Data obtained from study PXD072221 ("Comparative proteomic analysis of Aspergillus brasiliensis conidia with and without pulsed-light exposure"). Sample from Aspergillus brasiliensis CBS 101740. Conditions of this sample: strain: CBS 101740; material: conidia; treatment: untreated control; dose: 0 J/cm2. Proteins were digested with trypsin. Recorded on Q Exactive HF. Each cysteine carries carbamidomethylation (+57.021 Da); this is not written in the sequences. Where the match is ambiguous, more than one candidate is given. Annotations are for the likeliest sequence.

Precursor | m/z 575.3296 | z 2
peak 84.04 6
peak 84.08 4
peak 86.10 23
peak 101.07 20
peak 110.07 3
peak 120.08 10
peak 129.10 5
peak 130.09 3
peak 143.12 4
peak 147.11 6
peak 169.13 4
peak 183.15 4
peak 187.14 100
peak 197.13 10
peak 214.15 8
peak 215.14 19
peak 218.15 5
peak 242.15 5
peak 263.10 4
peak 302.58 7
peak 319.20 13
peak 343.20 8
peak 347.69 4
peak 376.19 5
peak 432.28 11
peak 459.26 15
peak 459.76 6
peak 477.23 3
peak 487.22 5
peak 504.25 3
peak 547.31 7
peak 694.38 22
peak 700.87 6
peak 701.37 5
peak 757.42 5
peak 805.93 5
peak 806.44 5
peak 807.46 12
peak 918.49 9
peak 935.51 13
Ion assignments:
- Imm-Q-NH3, 84.04
- Imm-K-NH3, 84.08
- Imm-L/I, 86.10
- Imm-Q, 101.07
- Imm-F, 120.08
- y1-H2O, 129.10
- y1-NH3, 130.09
- y1, 147.11
- a2, 187.14
- b2-H2O, 197.13
- internal-IQ-CO, 214.15
- b2, 215.14
- y2, 218.15
- internal-IQ, 242.15
- internal-FD, 263.10
- y3, 319.20
- b3, 343.20
- y6++, 347.69
- internal-IFD, 376.19
- y4, 432.28
- y8-H2O++, 459.26
- internal-FDLT, 477.23
- internal-QIFD, 504.25
- y5, 547.31
- y6, 694.38
- y7, 807.46
- y8-NH3, 918.49
Plausible peptides: {"TIQIFDLTAK": "very high"}
Formula: C53H88N12O16
Theoretical neutral mass: 1148.6441 Da
Residues whose order the peaks leave open: T1-I2